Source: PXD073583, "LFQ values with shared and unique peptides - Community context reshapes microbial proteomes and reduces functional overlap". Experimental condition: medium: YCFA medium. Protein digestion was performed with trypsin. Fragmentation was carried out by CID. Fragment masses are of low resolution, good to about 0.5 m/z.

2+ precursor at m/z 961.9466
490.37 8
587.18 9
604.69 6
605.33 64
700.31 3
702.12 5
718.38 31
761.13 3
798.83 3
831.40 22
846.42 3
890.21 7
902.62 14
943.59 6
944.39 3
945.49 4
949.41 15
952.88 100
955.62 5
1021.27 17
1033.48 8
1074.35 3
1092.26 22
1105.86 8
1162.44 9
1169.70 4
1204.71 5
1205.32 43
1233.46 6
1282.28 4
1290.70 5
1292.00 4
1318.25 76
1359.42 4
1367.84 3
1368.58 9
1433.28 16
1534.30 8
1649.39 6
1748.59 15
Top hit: YYYEAAEMALIDTDVR
Confidence in the match: secure
Could also be: none close
Calculated monoisotopic mass: 1921.8768 Da
Mass error: +1.0 ppm
Intensity explained: 84%
Cleavages seen: 12 of 15
Protein: Formate acetyltransferase (SAMN02745229_02783, A0A1M5ZWD1)
Location: 512-527
Precursor neutral mass: 1921.879 Da
Assignments:
490.37 8 y4
587.18 9 y5-H2O
604.69 6 ?
605.33 64 y5
700.31 3 y6-H2O
702.12 5 ?
718.38 31 y6
761.13 3 b6
798.83 3 y14(2+)
831.40 22 y7
846.42 3 ?
890.21 7 b7
902.62 14 y8
943.59 6 ?
944.39 3 ?
945.49 4 ?
949.41 15 ?
952.88 100 precursor-H2O(2+)
955.62 5 ?
1021.27 17 b8
1033.48 8 y9
1074.35 3 b9-H2O
1092.26 22 b9
1105.86 8 ?
1162.44 9 y10
1169.70 4 ?
1204.71 5 ?
1205.32 43 b10
1233.46 6 y11
1282.28 4 ?
1290.70 5 ?
1292.00 4 ?
1318.25 76 b11
1359.42 4 ?
1367.84 3 ?
1368.58 9 ?
1433.28 16 b12 or y13
1534.30 8 b13
1649.39 6 b14
1748.59 15 b15